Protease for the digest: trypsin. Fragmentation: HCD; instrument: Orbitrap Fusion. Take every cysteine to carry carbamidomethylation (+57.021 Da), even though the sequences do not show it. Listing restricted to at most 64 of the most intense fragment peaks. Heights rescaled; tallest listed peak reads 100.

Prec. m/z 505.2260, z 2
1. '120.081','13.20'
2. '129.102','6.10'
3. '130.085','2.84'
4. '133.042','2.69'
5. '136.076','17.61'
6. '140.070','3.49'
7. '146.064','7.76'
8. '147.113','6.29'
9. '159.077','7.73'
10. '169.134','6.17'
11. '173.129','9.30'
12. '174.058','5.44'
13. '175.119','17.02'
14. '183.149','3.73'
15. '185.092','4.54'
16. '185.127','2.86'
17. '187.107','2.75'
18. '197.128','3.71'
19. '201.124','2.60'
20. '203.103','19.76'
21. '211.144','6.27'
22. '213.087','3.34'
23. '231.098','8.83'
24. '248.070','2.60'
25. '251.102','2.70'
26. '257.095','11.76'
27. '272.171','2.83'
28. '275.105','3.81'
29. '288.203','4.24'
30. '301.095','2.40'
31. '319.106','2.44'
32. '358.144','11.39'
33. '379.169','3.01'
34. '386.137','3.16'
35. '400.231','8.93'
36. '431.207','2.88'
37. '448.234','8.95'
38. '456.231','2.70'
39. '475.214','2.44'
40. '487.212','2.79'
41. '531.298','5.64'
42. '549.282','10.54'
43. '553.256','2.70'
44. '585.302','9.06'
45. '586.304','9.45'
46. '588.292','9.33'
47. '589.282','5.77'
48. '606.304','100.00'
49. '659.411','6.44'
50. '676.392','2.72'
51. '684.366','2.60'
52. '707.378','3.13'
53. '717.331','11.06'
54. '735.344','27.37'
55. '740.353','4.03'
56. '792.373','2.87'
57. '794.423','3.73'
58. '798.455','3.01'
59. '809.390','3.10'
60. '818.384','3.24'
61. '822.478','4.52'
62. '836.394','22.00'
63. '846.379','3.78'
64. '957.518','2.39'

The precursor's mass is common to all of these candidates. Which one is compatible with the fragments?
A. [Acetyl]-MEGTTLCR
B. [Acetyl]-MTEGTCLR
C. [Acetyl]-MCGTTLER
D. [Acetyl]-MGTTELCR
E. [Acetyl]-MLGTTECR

Chosen: B ([Acetyl]-MTEGTCLR).

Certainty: 0.99
Marked peaks:
133.042 imm. C(cam)
146.064 a1
159.077 int GT
174.058 b1
175.119 y1
203.103 int TE-28
213.087 int TE-18
231.098 int TE
257.095 b2-18
275.105 b2
288.203 y2
301.095 int GTC-18
319.106 int GTC
386.137 b3-18
431.207 y3-17
448.234 y3
549.282 y4
588.292 y5-18
589.282 y5-17
606.304 y5
717.331 y6-18
735.344 y6
818.384 y7-18
836.394 y7